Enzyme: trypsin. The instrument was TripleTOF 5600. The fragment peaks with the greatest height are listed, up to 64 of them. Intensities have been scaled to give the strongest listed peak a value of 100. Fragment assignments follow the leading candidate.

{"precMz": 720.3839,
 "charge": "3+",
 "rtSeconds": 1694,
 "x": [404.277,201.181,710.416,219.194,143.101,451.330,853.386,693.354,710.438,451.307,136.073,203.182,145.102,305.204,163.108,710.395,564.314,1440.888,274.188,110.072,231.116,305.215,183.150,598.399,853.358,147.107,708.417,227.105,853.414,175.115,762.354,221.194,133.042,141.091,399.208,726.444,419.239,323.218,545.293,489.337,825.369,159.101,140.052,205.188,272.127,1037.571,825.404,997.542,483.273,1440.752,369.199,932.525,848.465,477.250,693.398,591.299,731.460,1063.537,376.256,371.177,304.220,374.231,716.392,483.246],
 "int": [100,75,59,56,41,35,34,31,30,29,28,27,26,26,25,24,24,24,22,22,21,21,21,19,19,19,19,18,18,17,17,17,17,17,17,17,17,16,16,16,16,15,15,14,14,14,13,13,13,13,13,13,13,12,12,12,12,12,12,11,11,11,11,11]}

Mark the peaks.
{"726.444": "y3", "997.542": "y6", "404.277": "b1", "564.314": "b2", "693.354": "b3", "853.386": "b4", "1063.537": "b6", "133.042": "Imm-C(cam)"}

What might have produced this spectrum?
[iTRAQ8plex]-VC[Carbamidomethyl]EC[Carbamidomethyl]PLVDGVQFK[iTRAQ8plex]
Probability: 0.99
Alternative assignments: none in contention

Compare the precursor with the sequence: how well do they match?
m/z (calc) = 720.3865; error = -3.6 ppm.

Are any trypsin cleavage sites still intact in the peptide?
No, none.

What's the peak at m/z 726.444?
It is y3 at m/z 726.444: the last 3 residues (QFK), charge 1+.